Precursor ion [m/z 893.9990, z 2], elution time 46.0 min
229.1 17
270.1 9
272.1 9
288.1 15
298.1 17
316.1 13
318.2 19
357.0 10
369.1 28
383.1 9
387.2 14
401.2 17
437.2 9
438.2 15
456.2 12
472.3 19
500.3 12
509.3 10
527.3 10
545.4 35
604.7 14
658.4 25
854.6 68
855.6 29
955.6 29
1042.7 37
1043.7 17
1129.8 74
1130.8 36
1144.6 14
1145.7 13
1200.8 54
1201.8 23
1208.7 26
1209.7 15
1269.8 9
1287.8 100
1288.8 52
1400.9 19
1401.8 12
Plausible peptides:
* VESALSASSTPVIGTVRL [99%]
Modifications: none
Calculated mass: 1785.9836 Da
Share of listed intensity explained: 75%
Bond coverage: 10 of 17
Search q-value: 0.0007
Source protein: Uncharacterized protein (Ccel_0835, B8I8H9)
Protein positions: 124-141
Protein's organism: Ruminiclostridium cellulolyticum
Neutral mass: 1785.983 Da
Order not fixed by the main ion series: V1-E2, P11-I13, G14-L18
Identified fragments:
m/z 229.1: b2
m/z 288.1: a3 or y2
m/z 298.1: b3-H2O
m/z 316.1: b3
m/z 387.2: b4
m/z 472.3: a5
m/z 500.3: b5
m/z 545.4: y5
m/z 658.4: b7 or y6
m/z 854.6: y8
m/z 855.6: y8 isotope
m/z 955.6: y9
m/z 1042.7: y10
m/z 1043.7: y10 isotope
m/z 1129.8: y11
m/z 1130.8: y11 isotope
m/z 1200.8: y12
m/z 1201.8: y12 isotope
m/z 1269.8: y13-H2O
m/z 1287.8: y13
m/z 1288.8: y13 isotope
m/z 1400.9: y14
m/z 1401.8: y14 isotope

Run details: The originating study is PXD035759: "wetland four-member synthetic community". Experimental condition: organism: Ruminiclostridium cellulolyticum + Desulfovibrio vulgaris + Methanospirillum hungatei + Methanosaeta concilii; strain: H10 + Hildenborough + JF-1 + GP6; material: cells (quad-culture cell pellet); medium: modified VM medium with 10 g/L cellulose. Proteolysis: trypsin. Instrument: LTQ Orbitrap Elite, HCD. Fragment tolerance: 0.5 m/z.